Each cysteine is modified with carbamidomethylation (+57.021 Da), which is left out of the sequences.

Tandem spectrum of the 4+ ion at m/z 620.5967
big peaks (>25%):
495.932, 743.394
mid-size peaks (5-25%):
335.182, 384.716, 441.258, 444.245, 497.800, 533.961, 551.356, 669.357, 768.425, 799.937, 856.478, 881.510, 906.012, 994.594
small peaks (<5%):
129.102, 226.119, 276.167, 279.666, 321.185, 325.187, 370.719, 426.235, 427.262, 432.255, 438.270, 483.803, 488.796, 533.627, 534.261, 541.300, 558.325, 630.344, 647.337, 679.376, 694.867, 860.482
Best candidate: KDSIPQVLLPEEEKLIIEETR
Conf.: near certain, 99%
Modified residues: none; Precursor error: -0.2 ppm; Matched intensity: 95%; Bond coverage: 11 of 20; Precursor neutral mass: 2478.358 Da; Order not fixed by the main ion series: K1-I4, E12-L15, I17-E19, T20-R21
Labelled peaks: 226.119 = b2-H2O | 276.167 = y2 | 325.187 = int PQV | 335.182 = b6++ | 384.716 = b7++ | 426.235 = b4-H2O | 432.255 = b8-H2O++ | 438.270 = int IPQV | 441.258 = b8++ | 444.245 = b4 | 488.796 = b9-H2O++ | 495.932 = y12+++ | 497.800 = b9++ | 533.627 = y13+++ | 533.961 = y13+++ 13C | 541.300 = b5 | 551.356 = int PQVLL | 630.344 = y10++ | 647.337 = y5 | 669.357 = b6 | 679.376 = y17+++ | 694.867 = y11++ | 743.394 = y12++ | 768.425 = b7 | 799.937 = y13++ | 856.478 = y14++ | 860.482 = b15++ | 881.510 = b8 | 906.012 = y15++ | 994.594 = b9

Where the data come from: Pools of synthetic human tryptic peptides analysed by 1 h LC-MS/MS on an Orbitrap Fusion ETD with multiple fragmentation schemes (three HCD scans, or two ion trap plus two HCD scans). Experimental condition: run type: standard. The spectra were recorded with HCD fragmentation. Source: synthetic peptides.